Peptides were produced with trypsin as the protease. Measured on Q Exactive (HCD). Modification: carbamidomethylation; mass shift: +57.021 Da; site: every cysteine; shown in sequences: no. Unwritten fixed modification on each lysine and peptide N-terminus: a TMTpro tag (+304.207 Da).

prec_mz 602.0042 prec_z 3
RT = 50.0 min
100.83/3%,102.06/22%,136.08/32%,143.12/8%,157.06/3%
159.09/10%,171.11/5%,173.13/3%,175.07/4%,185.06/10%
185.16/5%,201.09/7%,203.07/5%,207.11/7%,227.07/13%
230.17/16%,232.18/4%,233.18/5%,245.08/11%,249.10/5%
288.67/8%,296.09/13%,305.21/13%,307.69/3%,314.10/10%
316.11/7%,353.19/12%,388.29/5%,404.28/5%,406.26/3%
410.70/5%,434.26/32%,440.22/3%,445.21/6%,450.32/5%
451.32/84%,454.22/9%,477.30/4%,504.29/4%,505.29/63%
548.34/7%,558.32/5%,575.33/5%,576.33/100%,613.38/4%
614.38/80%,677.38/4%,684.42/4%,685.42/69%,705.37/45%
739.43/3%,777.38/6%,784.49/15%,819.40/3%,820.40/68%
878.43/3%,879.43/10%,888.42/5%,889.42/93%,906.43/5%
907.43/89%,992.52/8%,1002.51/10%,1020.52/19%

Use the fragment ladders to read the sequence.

Neutral precursor mass: 1802.991 Da, from m/z 602.0042 at charge 3+.

y series | from C-terminus | start H2O + H+ (19.018):
y1 451.32: +432.30 = K(+304.21)
y2 614.38: +163.06 = Y
y3 685.42: +71.04 = A
y4 784.49: +99.07 = V
Beyond the last y ion, up to the whole peptide (MH+): 1019.51 = residues not identified by this step

b-ion ladder, read starting at the N-terminus, from a single proton (1.007):
b1 434.26: +433.25 = E with the terminal +304.21
b2 505.29: +71.03 = A
b3 576.33: +71.04 = A
b4 705.37: +129.04 = E
b5 820.40: +115.03 = possibly D
b6 907.43: +87.03 = S
b7 1020.52: +113.09 = L/I

Combined: EAAE<115.03>SLVAYK. These steps give only the mass of each gap. I and L are not distinguished.

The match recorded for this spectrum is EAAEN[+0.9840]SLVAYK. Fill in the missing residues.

Gap 115.03 -> N[+0.9840] (115.027)
Its calculated mass is 1802.991 Da, and the precursor gives 1802.991.

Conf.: firm, 99%
Peak annotations: E immonium = 102.06 | Y immonium = 136.08 | int(VA-CO) = 143.12 | int(VA) = 171.11 | int(N[+0.9840]S-CO) = 175.07 | int(N[+0.9840]S-H2O) = 185.06 | int(AE) = 201.09 | int(N[+0.9840]S) = 203.07 | int(EN[+0.9840]-H2O) = 227.07 | int(EN[+0.9840]) = 245.08 | whole tag = 305.21 | y2²⁺ = 307.69 | int(AEN[+0.9840]) = 316.11 | a1 = 406.26 | b1 = 434.26 | y1 = 451.32 | a2 = 477.30 | b2 = 505.29 | a3 = 548.34 | b3-H2O = 558.32 | b3 = 576.33 | y2 = 614.38 | a4 = 677.38 | y3 = 685.42 | b4 = 705.37 | y4 = 784.49 | b5 = 820.40 | a6 = 879.43 | b6-H2O = 889.42 | b6 = 907.43 | a7 = 992.52 | b7-H2O = 1002.51 | b7 = 1020.52